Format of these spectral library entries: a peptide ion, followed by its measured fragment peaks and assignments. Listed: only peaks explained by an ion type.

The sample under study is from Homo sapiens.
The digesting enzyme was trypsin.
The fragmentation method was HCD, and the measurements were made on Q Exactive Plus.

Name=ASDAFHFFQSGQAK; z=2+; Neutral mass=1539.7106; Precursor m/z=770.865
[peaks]
101.071[25] Q immonium; 110.072[83] H immonium; 120.081[45] F immonium; 129.102[100] y1-H2O; 130.086[36] y1-NH3;
147.113[54] y1; 218.150[36] y2; 256.092[23] b3-H2O; 274.103[46] b3; 285.135[25] internal FH;
345.140[27] b4; 403.229[17] y4; 490.264[25] y5; 525.262[31] y9(2+); 629.266[36] b6;
748.345[18] a7; 765.391[50] y7; 776.336[31] b7; 912.460[61] y8; 1049.518[38] y9
Conf.: firm

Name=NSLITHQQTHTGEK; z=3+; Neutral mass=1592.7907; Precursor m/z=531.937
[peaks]
101.071[18] Q immonium; 102.055[16] E immonium; 110.072[100] H immonium; 129.102[82] y1-H2O; 130.087[36] y1-NH3;
147.113[56] y1; 174.087[41] a2; 202.082[25] b2; 215.140[68] internal IT; 239.115[58] internal TH;
315.167[21] b3; 333.176[17] y3; 434.225[28] y4; 455.725[17] y8-H2O(2+); 583.786[53] y10(2+);
640.327[28] y11(2+); 672.332[29] y6; 696.861[17] y12(2+); 740.381[15] y13(2+); 800.387[20] y7;
911.423[18] y8-NH3; 928.448[26] y8
Conf.: firm

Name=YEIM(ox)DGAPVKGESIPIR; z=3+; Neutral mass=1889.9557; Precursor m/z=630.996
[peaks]
102.055[6] E immonium; 136.076[100] Y immonium; 169.134[13] internal PV-CO; 175.119[19] y1; 197.129[13] internal PV;
263.070[9] internal M(ox)D; 265.119[63] a2; 293.113[54] b2; 320.092[9] internal M(ox)DG; 325.223[10] internal PVK;
368.230[9] y3-NH3; 385.256[22] y3; 391.128[8] internal M(ox)DGA; 450.270[15] y8(2+); 548.331[32] y10(2+);
585.372[17] y5; 612.360[19] y12(2+); 669.873[17] y13(2+); 711.395[18] y14-CH4SO(2+); 714.414[7] y6;
743.392[15] y14(2+); 767.933[14] y15-CH4SO(2+); 771.437[56] y7; 799.932[11] y15(2+); 899.534[23] y8;
998.602[6] y9; 1095.653[43] y10
Conf.: firm